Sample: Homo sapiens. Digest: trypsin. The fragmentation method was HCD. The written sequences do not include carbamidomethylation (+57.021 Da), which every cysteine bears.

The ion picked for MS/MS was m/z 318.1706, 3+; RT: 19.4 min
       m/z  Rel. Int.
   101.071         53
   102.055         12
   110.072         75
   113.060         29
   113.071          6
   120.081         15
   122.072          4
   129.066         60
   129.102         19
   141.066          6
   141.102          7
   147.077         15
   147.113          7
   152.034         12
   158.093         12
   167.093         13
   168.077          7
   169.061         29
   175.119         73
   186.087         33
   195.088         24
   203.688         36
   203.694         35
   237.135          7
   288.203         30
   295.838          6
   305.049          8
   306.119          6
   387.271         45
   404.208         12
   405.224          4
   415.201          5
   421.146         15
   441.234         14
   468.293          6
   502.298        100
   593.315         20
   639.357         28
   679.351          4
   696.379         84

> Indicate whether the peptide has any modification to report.
Modifications to report: none.

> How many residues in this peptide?
Length: 9 residues.

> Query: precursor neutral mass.
951.490 Da = 3 × (m/z − 1.00728).

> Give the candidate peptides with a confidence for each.
AGQGHDVLR (confidence 99%)

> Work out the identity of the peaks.
502.30 y4
696.38 y6
110.07 imm(H)
175.12 y1
129.07 b2
101.07 a2
387.27 y3
186.09 internal GQ
288.20 y2
639.36 y5
195.09 internal GH
441.23 y8^2
167.09 internal GH-CO
404.21 y7-NH3^2
158.09 y1-NH3
679.35 y6-NH3

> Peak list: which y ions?
y1, y2, y3, y4, y5, y6 and y8.

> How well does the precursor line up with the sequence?
We calculate m/z 318.1702, so the error is +1.4 ppm.

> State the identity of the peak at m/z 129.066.
m/z 129.066: b2, the first 2 residues (AG), charge 1+.